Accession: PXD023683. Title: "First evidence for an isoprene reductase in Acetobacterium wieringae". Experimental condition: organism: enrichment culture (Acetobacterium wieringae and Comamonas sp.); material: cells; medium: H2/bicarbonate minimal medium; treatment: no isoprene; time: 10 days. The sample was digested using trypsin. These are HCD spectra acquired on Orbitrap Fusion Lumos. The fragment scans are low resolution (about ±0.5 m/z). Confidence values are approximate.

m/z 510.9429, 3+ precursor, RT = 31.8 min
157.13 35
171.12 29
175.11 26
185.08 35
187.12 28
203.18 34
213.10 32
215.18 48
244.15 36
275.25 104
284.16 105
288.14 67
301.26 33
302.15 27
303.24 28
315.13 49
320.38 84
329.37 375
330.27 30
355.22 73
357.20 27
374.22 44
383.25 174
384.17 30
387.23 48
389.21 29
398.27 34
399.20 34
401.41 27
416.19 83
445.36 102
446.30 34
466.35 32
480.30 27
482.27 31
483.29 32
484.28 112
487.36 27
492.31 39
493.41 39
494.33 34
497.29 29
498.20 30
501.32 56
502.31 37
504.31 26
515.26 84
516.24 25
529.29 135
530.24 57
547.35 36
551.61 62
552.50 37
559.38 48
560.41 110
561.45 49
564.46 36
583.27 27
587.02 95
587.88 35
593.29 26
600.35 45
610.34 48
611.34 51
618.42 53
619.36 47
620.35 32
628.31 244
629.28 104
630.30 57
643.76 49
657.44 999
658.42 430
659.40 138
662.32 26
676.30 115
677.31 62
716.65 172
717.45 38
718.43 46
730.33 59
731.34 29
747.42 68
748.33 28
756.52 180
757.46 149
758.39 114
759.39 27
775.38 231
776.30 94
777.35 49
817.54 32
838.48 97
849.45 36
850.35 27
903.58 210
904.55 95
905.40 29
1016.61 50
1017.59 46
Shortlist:
- VN[Deamidated]GDQLFVPDAVKK	98%
Elemental formula: C69H111N17O22
Precursor mass error: -1.4 ppm
Explained intensity: 52%
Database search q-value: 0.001
Residues whose order the peaks leave open: G3-D4
Annotation:
657.44 → y6
658.42 → y6 iso1
329.37 → y6++
628.31 → b6
775.38 → b7
903.58 → y8
756.52 → y7
716.65 → y13++
560.41 → y5
629.28 → b6 iso1
275.25 → y2
445.36 → y4
904.55 → y8 iso1
776.30 → b7 iso1
515.26 → b5
611.34 → b6-NH3
1016.61 → y9
561.45 → y5 iso1
387.23 → b4
215.18 → b2
610.34 → b6-H2O
374.22 → y3
244.15 → a3
446.30 → y4 iso1
498.20 → b5-NH3
187.12 → a2
516.24 → b5 iso1